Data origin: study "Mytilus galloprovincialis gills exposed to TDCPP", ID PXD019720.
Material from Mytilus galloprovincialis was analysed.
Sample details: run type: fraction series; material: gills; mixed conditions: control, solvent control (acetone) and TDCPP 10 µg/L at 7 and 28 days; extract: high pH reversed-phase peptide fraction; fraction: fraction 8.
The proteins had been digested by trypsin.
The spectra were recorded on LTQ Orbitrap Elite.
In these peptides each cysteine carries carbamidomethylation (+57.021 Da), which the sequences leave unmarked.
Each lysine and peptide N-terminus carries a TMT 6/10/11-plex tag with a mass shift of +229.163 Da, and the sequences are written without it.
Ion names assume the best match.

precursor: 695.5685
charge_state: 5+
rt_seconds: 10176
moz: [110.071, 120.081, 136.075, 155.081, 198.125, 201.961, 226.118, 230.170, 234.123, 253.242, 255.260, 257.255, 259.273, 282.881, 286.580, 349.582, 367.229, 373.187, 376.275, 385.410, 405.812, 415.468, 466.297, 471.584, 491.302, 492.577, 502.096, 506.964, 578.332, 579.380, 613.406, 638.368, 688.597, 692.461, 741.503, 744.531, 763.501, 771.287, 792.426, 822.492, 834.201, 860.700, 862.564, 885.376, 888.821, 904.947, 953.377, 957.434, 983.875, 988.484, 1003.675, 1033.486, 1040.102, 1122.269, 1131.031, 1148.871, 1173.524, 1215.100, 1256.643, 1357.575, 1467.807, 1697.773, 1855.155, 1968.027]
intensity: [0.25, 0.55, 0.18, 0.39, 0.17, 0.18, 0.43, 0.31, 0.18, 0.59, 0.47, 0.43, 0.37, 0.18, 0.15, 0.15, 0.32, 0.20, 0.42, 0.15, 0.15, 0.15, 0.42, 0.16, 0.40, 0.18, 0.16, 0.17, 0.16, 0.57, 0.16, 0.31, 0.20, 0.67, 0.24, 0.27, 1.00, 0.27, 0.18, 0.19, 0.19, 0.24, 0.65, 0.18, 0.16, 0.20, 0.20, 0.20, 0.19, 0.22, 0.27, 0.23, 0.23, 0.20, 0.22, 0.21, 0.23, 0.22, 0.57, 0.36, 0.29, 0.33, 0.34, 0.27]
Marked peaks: y1 = 376.28, y2 = 491.30, y3 = 638.37, b1 = 367.23, b2 = 466.30, b3 = 579.38, b4 = 692.46, b5 = 763.50, b6 = 862.56, int PGA = 226.12, int PGAF = 373.19, imm(H) = 110.07, imm(F) = 120.08, imm(Y) = 136.08, whole tag = 230.17
ID: HVILAVPGAFTPGCSMTHLPGYVSNFDK 90%
Theoretical neutral mass: 3472.8041 Da; Mass error: +0.6 ppm; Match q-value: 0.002; Protein: Peroxiredoxin-5 (MGAL_10B088510, A0A8B6GKK6); Location: 65-92; Taxon: Mytilus galloprovincialis; Order not shown by the fragments: P7-N25